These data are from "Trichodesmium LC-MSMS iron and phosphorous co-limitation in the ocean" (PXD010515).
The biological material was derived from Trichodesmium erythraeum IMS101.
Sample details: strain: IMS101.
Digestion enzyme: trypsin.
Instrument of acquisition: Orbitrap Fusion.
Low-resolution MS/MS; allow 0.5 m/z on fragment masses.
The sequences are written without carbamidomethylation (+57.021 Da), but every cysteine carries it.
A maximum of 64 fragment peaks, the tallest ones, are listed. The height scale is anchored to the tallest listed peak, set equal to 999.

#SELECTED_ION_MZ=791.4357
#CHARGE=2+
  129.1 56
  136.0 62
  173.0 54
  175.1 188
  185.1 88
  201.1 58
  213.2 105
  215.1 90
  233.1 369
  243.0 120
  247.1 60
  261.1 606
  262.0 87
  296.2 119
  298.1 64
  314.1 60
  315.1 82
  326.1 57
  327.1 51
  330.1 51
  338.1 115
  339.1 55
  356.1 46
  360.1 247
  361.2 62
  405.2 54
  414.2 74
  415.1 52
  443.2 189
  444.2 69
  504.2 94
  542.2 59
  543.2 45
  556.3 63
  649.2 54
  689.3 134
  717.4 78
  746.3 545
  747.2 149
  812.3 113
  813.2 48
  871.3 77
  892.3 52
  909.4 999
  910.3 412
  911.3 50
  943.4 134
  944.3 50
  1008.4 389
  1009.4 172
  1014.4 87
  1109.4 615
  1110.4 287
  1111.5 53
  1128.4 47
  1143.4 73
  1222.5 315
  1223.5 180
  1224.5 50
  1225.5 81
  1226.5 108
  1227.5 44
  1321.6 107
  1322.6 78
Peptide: LFVLTVYGGQSIER 99%
Mods: none
Elemental formula: C73H116N18O21
Error: +0.4 ppm
Explained intensity: 68%
Backbone bonds with an ion: 9 of 13
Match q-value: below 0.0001
Organism: Trichodesmium erythraeum
Precursor neutral mass: 1580.857 Da
Assigned peaks: {"136.0": "imm Y", "175.1": "y1", "233.1": "a2", "243.0": "b2-H2O", "261.1": "b2", "360.1": "b3", "361.2": "b3 M+1", "504.2": "y4", "556.3": "b5-H2O", "689.3": "y6", "746.3": "y7", "747.2": "y7 M+1", "892.3": "y8-NH3", "909.4": "y8", "910.3": "y8 M+1", "1008.4": "y9", "1009.4": "y9 M+1", "1109.4": "y10", "1110.4": "y10 M+1", "1222.5": "y11", "1223.5": "y11 M+1", "1321.6": "y12", "1322.6": "y12 M+1"}